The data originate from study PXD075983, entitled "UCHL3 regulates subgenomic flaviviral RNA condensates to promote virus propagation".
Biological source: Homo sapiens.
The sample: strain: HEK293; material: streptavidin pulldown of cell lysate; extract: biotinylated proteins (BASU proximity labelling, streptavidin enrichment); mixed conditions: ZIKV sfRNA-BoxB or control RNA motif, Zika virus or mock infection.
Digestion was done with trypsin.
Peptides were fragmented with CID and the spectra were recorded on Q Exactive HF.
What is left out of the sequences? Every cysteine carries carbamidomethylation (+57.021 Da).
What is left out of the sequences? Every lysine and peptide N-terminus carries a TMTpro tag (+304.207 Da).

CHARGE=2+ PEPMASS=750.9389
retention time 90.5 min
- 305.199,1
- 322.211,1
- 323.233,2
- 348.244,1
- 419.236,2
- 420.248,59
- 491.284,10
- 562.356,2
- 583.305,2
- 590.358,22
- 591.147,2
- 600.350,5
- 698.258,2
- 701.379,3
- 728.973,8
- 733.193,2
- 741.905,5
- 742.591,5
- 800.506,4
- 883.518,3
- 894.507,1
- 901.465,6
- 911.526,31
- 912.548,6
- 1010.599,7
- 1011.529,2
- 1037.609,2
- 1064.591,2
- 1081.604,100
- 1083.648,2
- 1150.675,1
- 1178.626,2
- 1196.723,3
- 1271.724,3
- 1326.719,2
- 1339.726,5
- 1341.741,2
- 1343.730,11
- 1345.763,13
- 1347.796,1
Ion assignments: 600.350: y5 | 701.379: y6 | 911.526: y8 | 1010.599: y9 | 1081.604: y10 | 420.248: b1 | 491.284: b2 | 590.358: b3 | 800.506: b5 | 1326.719: b10 | 583.305: y5-NH3 | 894.507: y8-NH3 | 1064.591: y10-NH3 | 883.518: b6-H2O | 562.356: a3 | 741.905: p-H2O++
Proposed sequence: N[Deamidated]AVPITPTLNR
Reliability: 99%
Mods: deamidation on N1
Formula: C60[13C]7H114N16[15N]2O20
Monoisotopic mass: 1499.8632 Da
Mass error: +0.0 ppm
Explained intensity: 75%
Backbone bonds with an ion: 6 of 10
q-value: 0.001
Protein match: Alpha-S2-casein (CSN1S2, P02663)
Protein positions: 130-140